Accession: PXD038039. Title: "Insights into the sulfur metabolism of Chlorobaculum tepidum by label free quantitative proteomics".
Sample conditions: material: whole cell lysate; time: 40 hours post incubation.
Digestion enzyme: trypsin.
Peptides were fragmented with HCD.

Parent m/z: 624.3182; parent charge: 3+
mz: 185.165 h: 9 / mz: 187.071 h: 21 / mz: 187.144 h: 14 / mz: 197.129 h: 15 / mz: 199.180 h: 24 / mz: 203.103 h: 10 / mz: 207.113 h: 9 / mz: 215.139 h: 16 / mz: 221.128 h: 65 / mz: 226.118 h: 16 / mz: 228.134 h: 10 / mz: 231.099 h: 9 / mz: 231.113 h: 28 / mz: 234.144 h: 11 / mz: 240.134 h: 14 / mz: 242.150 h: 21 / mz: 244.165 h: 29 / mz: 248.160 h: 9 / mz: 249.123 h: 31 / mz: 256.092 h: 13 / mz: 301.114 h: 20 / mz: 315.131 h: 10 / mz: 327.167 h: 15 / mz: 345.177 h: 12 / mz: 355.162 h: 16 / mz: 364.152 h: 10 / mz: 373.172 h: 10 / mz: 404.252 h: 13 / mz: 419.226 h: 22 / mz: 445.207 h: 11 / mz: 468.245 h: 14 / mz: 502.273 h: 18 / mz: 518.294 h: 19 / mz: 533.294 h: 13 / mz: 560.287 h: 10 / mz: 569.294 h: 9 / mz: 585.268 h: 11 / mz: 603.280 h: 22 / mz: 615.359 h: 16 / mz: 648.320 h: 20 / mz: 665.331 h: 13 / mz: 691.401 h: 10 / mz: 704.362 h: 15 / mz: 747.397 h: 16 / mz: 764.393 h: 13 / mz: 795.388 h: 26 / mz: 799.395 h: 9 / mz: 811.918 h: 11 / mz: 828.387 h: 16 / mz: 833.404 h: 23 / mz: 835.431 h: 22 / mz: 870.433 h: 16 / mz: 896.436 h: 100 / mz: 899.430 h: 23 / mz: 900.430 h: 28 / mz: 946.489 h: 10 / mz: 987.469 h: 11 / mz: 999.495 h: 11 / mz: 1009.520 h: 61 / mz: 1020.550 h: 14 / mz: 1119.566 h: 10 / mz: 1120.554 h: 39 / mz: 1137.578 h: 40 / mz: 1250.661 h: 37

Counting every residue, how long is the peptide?
Length: 16 residues.

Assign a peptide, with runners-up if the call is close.
FTEGSVIQITFDEKEK
P(correct): 99%

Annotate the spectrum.
896.436: y7
221.128: a2
1009.520: y8
1137.578: y9
1120.554: y9-17
1250.661: y10
249.123: b2
231.113: b2-18
795.388: y6
603.280: b6-18
242.150: int IQ
187.071: int EG
648.320: y5
747.397: y13^2+
355.162: int DEK-18
533.294: y4
404.252: y3
811.918: y14^2+
364.152: int TFD
560.287: y9-18^2+
1119.566: y9-18
373.172: int DEK
203.103: int TE-28
569.294: y9^2+
231.099: int TE
Likely co-fragmented peptide: LTDAQVGNAVAYM(+15.99)VGQSK/3 at m/z 623.31, with b2 215.139, y2 234.144, y4 419.226, y5 518.294, y6 665.331, b8 799.395, y7 828.387, b9 870.433, y8 899.430